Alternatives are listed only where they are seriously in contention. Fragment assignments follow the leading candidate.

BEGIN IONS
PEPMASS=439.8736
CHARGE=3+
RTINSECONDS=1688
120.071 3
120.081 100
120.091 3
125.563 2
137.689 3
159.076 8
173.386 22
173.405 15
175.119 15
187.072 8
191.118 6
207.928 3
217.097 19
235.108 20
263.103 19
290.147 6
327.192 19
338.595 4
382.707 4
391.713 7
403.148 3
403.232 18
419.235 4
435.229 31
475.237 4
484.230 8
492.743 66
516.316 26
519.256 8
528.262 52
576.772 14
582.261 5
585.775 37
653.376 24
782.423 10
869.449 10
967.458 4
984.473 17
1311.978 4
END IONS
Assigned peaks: y1 +R at 175.119, y2 +D at 290.147, y3 +L at 403.232, y4 +L at 516.316, y5 +H at 653.376, y5++ at 327.192, y6 +E at 782.423, y6++ at 391.713, y7 +S at 869.449, y7++ at 435.229, y8 +N(+0.98) at 984.473, y8++ at 492.743, y9++ +A at 528.262, y10++ +D at 585.775, b2 +FD at 263.103, y6-H2O++ at 382.707, y8-NH3 at 967.458, y8-NH3++ at 484.230, y9-H2O++ at 519.256, y10-H2O++ at 576.772, a2 at 235.108, internal DA-CO at 159.076, internal DA at 187.072, internal AN(+0.98)SE at 403.148, imm(F) at 120.081
First choice: FDAN(+0.98)SEHLLDR (confidence 99%)
Modifications: deamidation on N4; Molecular formula: C56H84N16O21; Calculated mass: 1316.5997 Da; Precursor mass error: -0.5 ppm; Source protein: Isoleucine--tRNA ligase (ileS, A0A0D8FWJ5); Protein positions: 699-709; Neutral mass: 1316.599 Da; Residues the ladder does not order: none

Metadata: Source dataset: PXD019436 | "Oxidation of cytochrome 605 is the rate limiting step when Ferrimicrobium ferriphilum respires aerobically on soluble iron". In terms of species, the sample is from Ferrimicrobium acidiphilum DSM 19497. Sample conditions: run type: fraction series; strain: DSM 19497; material: cells; fraction: basic reverse phase fraction 04. Protease: trypsin. Instrument: Orbitrap Fusion (fragmentation by HCD).